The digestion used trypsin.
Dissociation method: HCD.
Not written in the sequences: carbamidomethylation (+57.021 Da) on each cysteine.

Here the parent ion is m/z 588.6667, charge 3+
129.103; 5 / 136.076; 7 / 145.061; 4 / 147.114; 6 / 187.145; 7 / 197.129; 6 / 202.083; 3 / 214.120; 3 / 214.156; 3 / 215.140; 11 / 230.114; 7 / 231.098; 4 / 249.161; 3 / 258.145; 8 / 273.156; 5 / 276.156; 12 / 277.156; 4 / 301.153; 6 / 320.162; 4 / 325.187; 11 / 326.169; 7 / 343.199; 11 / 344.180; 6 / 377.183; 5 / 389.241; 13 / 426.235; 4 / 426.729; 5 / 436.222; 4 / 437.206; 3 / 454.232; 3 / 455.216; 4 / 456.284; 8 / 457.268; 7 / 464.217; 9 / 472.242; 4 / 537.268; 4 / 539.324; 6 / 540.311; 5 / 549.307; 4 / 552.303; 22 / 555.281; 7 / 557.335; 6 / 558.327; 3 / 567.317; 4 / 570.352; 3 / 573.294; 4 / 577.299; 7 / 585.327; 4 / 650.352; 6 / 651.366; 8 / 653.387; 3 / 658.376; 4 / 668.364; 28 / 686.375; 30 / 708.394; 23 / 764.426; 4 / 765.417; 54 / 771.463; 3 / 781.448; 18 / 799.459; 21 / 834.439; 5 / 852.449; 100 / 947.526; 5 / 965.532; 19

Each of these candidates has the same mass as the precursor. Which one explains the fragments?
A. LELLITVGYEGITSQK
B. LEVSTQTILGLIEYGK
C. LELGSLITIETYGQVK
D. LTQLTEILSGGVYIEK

Option D: LTQLTEILSGGVYIEK. The b and y ion matches total 1 for A, 1 for B, 1 for C and 15 for D.

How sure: firm, 99%
Fragment ions: 129.103 = y1-H2O; 136.076 = Imm-Y; 145.061 = int(SG); 147.114 = y1; 187.145 = a2; 197.129 = b2-H2O; 202.083 = int(SGG); 214.120 = int(GGV); 215.140 = b2; 230.114 = int(TQ); 231.098 = int(TE); 249.161 = int(YI-CO); 258.145 = y2-H2O; 276.156 = y2; 277.156 = int(YI); 301.153 = int(SGGV); 320.162 = int(GVY); 325.187 = b3-H2O; 326.169 = b3-NH3; 343.199 = b3; 344.180 = int(LTE); 377.183 = int(GGVY); 389.241 = y3; 426.729 = y8 2+; 456.284 = b4; 457.268 = int(LTEI); 472.242 = int(QLTE); 539.324 = b5-H2O; 552.303 = y4; 557.335 = b5; 658.376 = a6; 668.364 = b6-H2O; 686.375 = b6; 708.394 = y6; 765.417 = y7; 771.463 = a7; 781.448 = b7-H2O; 799.459 = b7; 834.439 = y8-H2O; 852.449 = y8; 947.526 = y9-H2O; 965.532 = y9